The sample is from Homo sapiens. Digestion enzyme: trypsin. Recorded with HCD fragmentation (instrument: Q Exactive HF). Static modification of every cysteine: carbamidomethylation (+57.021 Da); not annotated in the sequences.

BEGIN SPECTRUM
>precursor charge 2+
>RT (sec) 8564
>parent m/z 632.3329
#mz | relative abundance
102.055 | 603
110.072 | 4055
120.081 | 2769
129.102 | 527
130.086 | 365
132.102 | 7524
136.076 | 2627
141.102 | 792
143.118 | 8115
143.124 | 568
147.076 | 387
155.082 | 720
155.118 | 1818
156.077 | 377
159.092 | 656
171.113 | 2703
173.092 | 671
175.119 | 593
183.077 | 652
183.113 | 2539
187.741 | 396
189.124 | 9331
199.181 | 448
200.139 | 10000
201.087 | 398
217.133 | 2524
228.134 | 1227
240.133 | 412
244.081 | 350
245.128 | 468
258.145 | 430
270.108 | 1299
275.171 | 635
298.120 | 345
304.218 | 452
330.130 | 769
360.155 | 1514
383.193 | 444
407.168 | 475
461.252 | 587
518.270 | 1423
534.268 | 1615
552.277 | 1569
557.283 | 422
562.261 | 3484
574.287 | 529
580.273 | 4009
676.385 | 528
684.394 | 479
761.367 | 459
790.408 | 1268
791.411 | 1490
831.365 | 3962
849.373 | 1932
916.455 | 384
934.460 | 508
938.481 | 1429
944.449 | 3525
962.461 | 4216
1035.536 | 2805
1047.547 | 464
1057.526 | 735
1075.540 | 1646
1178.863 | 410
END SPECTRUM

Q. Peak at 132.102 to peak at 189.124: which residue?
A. The gap is 57.022, which matches glycine (G), residue mass 57.021.

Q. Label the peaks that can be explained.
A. y1 +L = 132.102; y2 +G = 189.124; y7 = 684.394; b2 +EA = 201.087; b3 +E = 330.130; b5 +LH = 580.273; b8 +PGD = 849.373; b9 +L = 962.461; b10 +L = 1075.540; y2-18 = 171.113; b2-18 = 183.077; b5-18 = 562.261; b8-18 = 831.365; b9-18 = 944.449; b10-18 = 1057.526; a1 = 102.055; a2 = 173.092; a5 = 552.277; a9 = 934.460; a10 = 1047.547; int. PG = 155.082; int. PGD = 270.108; int. PGDL = 383.193; int. HPGD = 407.168; Imm-H = 110.072

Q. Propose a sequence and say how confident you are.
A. EAELHPGDLLGL
Posterior probability: 99%